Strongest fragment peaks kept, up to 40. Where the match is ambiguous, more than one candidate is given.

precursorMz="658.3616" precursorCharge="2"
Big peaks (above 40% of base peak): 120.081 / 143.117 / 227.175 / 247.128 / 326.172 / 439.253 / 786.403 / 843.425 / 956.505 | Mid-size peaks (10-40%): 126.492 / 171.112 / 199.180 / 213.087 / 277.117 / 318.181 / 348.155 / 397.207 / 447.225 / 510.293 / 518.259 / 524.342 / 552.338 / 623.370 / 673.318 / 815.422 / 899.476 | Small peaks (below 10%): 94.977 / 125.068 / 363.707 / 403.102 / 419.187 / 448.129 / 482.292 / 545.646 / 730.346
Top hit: AVFEAPDILLLD (99%)
Mods: none; Calculated monoisotopic mass: 1314.7071 Da; Backbone bonds with an ion: 8 of 11; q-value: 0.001; Protein's organism: Sordaria macrospora; Precursor neutral mass: 1314.709 Da; Cleavage: one end was not made by the enzyme; Order not shown by the fragments: A1-V2, P6-D7, L11-D12
Ions assigned:
m/z 843.425: b8
m/z 247.128: y2
m/z 956.505: b9
m/z 143.117: a2
m/z 227.175: internal IL
m/z 439.253: internal PDIL
m/z 120.081: immonium F
m/z 326.172: internal PDI
m/z 171.112: b2
m/z 348.155: internal FEA
m/z 199.180: internal IL-CO
m/z 552.338: internal PDILL
m/z 518.259: b5
m/z 277.117: internal FE
m/z 213.087: internal PD
m/z 447.225: b4
m/z 318.181: b3
m/z 397.207: internal APDI
m/z 815.422: a8
m/z 730.346: b7

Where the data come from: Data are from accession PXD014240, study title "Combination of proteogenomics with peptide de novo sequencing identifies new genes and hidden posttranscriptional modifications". The origin of the sample is Sordaria macrospora. Recorded for this sample: strain: R19027 (wild type); genotype: wild type; genome: PRJNA391581; material: mycelium; time: 7 days; medium: BMM liquid medium; method: trypsin digestion, pH 8. Peptides were produced with trypsin as the protease.